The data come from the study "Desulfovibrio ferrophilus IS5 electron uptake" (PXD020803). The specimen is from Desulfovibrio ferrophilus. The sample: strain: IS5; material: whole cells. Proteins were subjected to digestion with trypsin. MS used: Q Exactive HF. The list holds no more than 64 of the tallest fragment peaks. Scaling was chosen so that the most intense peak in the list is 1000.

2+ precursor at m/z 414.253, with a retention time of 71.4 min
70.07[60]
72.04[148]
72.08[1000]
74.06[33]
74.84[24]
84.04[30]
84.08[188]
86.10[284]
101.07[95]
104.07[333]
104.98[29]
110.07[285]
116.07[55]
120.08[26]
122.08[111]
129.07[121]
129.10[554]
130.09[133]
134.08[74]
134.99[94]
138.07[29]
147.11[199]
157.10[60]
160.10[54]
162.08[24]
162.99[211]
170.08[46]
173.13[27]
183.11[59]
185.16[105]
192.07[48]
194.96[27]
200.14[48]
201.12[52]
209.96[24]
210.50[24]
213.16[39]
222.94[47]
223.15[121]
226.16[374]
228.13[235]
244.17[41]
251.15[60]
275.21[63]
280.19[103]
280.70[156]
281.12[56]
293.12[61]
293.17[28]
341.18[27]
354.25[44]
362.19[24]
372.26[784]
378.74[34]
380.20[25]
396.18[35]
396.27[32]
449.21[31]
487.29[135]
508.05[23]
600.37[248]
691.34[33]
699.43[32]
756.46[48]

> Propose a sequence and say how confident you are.
1. AGVIDPKK (secure)

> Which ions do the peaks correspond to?
70.07: immonium P
72.08: immonium V
84.08: immonium K-NH3
86.10: immonium L/I
101.07: a2
129.07: b2
129.10: y1-H2O
130.09: y1-NH3
147.11: y1
157.10: int. GV
185.16: int. VI-CO
200.14: a3
213.16: int. VI
226.16: int. PK
228.13: b3
275.21: y2
341.18: int. DPK
354.25: y3-H2O
372.26: y3
378.74: y7++
487.29: y4
600.37: y5
756.46: y7

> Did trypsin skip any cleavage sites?
No cut occurred after K7, so the count is 1.

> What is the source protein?
Chaperonin GroEL (groEL, A0A2Z6B343), residues 490 to 497.

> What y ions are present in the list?
y1, y2, y3, y4, y5 and y7.

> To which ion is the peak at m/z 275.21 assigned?
The annotation at m/z 275.21 is y2, which stands for the last 2 residues (KK), charge 1+.